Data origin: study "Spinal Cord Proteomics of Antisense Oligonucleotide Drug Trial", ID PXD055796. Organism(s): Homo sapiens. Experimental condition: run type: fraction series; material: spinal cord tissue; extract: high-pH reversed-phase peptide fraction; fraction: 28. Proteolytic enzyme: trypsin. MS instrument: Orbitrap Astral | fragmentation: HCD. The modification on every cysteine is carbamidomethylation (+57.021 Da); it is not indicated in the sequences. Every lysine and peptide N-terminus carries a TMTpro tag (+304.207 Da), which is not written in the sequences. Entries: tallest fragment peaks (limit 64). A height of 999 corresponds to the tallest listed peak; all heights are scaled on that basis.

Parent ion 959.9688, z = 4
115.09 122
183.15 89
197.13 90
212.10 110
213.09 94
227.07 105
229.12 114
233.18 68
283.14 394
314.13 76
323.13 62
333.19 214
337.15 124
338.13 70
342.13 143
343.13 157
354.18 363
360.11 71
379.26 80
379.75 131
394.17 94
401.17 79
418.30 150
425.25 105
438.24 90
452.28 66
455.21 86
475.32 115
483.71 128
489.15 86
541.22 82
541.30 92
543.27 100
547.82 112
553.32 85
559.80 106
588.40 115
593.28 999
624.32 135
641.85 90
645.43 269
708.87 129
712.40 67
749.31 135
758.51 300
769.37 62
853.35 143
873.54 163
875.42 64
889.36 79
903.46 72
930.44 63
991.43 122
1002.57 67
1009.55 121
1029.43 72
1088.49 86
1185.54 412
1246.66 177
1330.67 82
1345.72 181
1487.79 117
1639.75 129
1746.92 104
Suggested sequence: LGLGIDEDEVAAEEPNAAVPDEIPPLEGDEDASR [0.90]
Formula: C157[13C]7H259N39[15N]2O64 | Precursor mass error: +0.3 ppm | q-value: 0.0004 | From protein: Heat shock protein HSP 90-beta (HSP90AB1, P08238) | Taxon: Homo sapiens | Stretches of unproven order: D8-E9, E13-V19, P20-I23, L26-E27, G28-D31, A32-R34
Ion assignments: 197.13 int VP; 212.10 int PN; 213.09 int PD; 229.12 int ID; 283.14 int PNA; 333.19 y3; 338.13 y6-NH3^2; 342.13 int PDE; 354.18 int PNAA; 360.11 int DED; 401.17 int AAEE; 418.30 b1; 455.21 int PDEI; 475.32 b2; 489.15 int DEDE; 588.40 b3; 593.28 y11^2; 645.43 b4; 749.31 y7; 758.51 b5; 873.54 b6; 991.43 y9; 1002.57 b7; 1088.49 y10; 1185.54 y11; 1246.66 b9; 1345.72 b10; 1487.79 b12; 1639.75 y15